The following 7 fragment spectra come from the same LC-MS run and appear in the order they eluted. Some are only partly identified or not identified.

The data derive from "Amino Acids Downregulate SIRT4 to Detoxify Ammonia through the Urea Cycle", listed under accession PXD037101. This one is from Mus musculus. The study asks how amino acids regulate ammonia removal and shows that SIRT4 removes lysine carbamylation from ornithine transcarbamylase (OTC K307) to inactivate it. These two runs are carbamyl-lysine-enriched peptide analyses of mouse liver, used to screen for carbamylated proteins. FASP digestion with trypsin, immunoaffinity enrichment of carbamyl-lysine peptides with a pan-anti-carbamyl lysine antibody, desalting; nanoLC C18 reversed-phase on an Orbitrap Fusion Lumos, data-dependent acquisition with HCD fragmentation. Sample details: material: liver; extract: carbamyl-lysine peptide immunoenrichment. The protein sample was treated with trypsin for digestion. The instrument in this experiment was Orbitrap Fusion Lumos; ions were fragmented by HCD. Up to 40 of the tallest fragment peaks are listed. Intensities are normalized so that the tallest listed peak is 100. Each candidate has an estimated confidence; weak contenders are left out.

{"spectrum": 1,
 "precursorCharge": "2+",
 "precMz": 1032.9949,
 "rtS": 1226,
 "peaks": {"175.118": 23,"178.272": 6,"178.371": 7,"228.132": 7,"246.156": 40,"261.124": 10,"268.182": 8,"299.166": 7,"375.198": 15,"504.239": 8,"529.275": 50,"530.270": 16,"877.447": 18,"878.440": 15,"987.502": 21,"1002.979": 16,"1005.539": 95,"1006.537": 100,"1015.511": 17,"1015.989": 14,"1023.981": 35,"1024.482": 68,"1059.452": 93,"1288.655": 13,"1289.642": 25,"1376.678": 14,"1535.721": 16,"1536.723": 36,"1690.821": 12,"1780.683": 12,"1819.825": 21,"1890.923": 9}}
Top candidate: KREDC(+57.02)SPADKPYIEEAR selected as M+1
Estimated probability: 99%
Other contenders: none close
Intensity explained: 74% | Order not fixed by the main ion series: K1-D4, C5-S6, P7-D9, P11-I13
Fragment ions:
| m/z | ion |
|---|---|
| 175.118 | y1 |
| 246.156 | y2 |
| 261.124 | internal PY |
| 268.182 | b2-NH3 |
| 375.198 | y3 |
| 504.239 | y4 |
| 529.275 | b4 |
| 877.447 | y7 |
| 1005.539 | y8 |
| 1006.537 | y8 isotope |
| 1023.981 | parent-NH3^2+ |
| 1024.482 | parent-NH3^2+ isotope |
| 1059.452 | b9 |
| 1288.655 | y11 |
| 1535.721 | y13 |
| 1536.723 | y13 isotope |

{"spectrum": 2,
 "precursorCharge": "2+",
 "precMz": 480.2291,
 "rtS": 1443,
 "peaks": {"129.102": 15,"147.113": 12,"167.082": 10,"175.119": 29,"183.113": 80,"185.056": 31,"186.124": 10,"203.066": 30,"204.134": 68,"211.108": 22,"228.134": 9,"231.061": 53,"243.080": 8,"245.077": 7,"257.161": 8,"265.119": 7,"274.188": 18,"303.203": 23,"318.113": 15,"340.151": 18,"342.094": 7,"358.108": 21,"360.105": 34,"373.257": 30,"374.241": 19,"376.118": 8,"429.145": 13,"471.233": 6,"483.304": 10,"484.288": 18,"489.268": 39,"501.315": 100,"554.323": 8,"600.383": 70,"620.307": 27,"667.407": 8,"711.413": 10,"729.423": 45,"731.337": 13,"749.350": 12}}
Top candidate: E(-18.01)VEMDAVGK
Estimated probability: 75%
Other contenders: EVE(-18.01)MDAVGK (confidence 15%)
The fragments leave the site open.
Fragment ions (first sequence):
| m/z | ion |
|---|---|
| 129.102 | y1-H2O |
| 147.113 | y1 |
| 183.113 | a2 |
| 186.124 | y2-H2O |
| 204.134 | y2 |
| 211.108 | b2 |
| 228.134 | internal AVG |
| 303.203 | y3 |
| 318.113 | internal MDA |
| 340.151 | b3 |
| 358.108 | internal EMD-H2O |
| 374.241 | y4 |
| 376.118 | internal EMD |
| 489.268 | y5 |
| 620.307 | y6 |
| 731.337 | y7-H2O |
| 749.350 | y7 |

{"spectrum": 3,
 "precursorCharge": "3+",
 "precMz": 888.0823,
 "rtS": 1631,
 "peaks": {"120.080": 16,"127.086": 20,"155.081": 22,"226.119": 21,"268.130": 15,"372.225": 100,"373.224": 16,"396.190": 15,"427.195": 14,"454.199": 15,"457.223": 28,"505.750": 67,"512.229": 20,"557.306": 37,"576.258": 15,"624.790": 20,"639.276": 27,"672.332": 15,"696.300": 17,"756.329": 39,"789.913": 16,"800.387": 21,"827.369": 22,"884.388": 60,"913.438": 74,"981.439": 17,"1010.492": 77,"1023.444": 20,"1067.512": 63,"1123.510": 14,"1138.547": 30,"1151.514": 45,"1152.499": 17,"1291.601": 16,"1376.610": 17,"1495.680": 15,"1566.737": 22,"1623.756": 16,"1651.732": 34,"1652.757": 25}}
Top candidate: unassigned

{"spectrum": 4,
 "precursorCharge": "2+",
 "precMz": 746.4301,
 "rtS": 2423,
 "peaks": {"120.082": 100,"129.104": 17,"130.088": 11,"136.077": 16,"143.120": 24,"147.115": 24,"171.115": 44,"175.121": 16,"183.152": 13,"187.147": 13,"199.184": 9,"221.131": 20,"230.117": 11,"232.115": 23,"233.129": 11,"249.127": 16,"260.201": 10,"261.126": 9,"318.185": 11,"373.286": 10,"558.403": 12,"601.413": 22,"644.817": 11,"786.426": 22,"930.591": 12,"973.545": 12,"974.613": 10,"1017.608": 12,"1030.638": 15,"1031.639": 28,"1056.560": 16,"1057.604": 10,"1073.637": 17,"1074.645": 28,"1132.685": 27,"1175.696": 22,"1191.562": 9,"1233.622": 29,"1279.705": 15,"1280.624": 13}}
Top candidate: VAFTGSTQVGK(+43.01)LIK
Estimated probability: 85%
Other contenders: none close
Precursor mass error: -0.0 ppm | Intensity explained: 39% | Order not fixed by the main ion series: V1-A2, G5-V9, G10-K11
Fragment ions:
| m/z | ion |
|---|---|
| 120.082 | Imm-F |
| 129.104 | y1-H2O |
| 130.088 | y1-NH3 |
| 143.120 | a2 |
| 147.115 | y1 |
| 171.115 | b2 |
| 260.201 | y2 |
| 318.185 | b3 |
| 373.286 | y3 |
| 601.413 | y5 |
| 1073.637 | y10 |

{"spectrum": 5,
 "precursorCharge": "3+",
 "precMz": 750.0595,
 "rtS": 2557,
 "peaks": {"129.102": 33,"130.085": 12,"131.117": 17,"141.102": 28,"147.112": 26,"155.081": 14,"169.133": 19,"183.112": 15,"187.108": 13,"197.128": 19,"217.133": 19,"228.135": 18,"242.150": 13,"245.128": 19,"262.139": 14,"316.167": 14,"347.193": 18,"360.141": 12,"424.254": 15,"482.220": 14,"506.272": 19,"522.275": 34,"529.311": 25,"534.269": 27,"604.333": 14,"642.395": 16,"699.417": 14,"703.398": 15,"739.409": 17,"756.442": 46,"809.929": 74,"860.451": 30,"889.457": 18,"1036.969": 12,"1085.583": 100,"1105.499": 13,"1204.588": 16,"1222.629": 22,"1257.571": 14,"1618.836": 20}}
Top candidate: NLGIQSQFTRAK(+57.02)EELEAEK
Estimated probability: 30%
Other contenders: none close
Fragment ions:
| m/z | ion |
|---|---|
| 129.102 | y1-H2O |
| 130.085 | y1-NH3 |
| 147.112 | y1 |
| 228.135 | b2 |
| 347.193 | y3 |
| 1618.836 | y13-NH3 |

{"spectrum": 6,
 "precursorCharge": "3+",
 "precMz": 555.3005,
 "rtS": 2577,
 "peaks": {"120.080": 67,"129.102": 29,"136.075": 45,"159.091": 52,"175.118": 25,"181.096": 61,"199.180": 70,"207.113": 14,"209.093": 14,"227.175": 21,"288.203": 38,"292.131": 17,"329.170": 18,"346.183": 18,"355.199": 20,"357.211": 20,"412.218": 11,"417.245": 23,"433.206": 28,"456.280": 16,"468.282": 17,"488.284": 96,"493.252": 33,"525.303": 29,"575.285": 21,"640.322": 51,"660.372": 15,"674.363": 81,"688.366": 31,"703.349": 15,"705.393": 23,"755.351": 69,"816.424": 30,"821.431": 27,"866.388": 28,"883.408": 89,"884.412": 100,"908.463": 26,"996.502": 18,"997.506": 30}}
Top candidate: LKDK(+43.01)EVSFWAELR
Estimated probability: 70%
Other contenders: LK(+43.01)DKEVSFWAELR (confidence 15%)
The fragments leave the site open.
Fragment ions (first sequence):
| m/z | ion |
|---|---|
| 120.080 | Imm-F |
| 159.091 | Imm-W |
| 175.118 | y1 |
| 288.203 | y2 |
| 329.170 | y5-NH3^2+ |
| 357.211 | b3 |
| 417.245 | y3 |
| 488.284 | y4 |
| 674.363 | y5 |
| 821.431 | y6 |
| 908.463 | y7 |

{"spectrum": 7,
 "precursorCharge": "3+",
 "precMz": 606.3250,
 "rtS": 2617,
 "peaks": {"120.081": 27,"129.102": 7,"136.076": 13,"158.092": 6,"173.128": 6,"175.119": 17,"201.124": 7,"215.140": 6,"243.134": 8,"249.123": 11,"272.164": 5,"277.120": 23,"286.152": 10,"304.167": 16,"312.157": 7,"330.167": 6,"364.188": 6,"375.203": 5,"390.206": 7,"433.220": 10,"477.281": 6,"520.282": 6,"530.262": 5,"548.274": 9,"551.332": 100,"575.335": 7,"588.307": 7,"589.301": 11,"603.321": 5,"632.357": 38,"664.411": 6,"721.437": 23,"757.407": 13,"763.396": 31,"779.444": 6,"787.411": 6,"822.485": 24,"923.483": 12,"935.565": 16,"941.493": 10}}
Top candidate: LEIK(+57.02)TDPSIMGGMIVR
Estimated probability: 70%
Other contenders: none close
Fragment ions:
| m/z | ion |
|---|---|
| 158.092 | y1-NH3 |
| 175.119 | y1 |
| 215.140 | a2 |
| 243.134 | b2 |
| 575.335 | y5 |
| 588.307 | y11^2+ |
| 632.357 | y6 |
| 757.407 | b6 |
| 763.396 | y7 |
| 923.483 | b8-H2O |
| 941.493 | b8 |